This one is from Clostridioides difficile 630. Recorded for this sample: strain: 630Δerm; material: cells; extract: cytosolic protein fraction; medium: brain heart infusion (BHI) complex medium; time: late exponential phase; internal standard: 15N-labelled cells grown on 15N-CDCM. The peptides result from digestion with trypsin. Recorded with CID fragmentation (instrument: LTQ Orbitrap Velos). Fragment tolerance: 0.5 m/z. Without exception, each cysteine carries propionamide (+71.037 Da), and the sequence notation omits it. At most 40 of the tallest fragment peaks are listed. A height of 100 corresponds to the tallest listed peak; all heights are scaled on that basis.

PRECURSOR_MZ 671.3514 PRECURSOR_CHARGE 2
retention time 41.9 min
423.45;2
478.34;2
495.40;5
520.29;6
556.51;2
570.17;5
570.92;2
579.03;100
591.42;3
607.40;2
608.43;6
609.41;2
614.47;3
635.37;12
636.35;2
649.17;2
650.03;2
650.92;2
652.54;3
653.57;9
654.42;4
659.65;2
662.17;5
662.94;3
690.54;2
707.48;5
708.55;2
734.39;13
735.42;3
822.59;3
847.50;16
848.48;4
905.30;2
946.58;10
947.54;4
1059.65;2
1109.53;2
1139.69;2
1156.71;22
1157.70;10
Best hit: NAPIVLVDGNSDK (prob. 0.99)
Molecular formula: C57H96N16O21
Theoretical neutral mass: 1340.6936 Da
Protein: Cell wall binding protein cwp12 (cwp12, Q183N1)
Taxon: Clostridioides difficile
Observed mass: 1340.688 Da
Fragment matches: y11²⁺ = 579.03; y11 = 1156.71; y8 = 847.50; y7 = 734.39; y6 = 635.37; y9 = 946.58; y11 iso1 = 1157.70; b6 = 608.43; y5 = 520.29; b7 = 707.48; b5 = 495.40; y8 iso1 = 848.48; y9 iso1 = 947.54; b6-NH3 = 591.42; b8 = 822.59; y12²⁺ = 614.47; y7 iso1 = 735.42; y6 iso1 = 636.35; b5-NH3 = 478.34; b7-NH3 = 690.54; b6 iso1 = 609.41; b7 iso1 = 708.55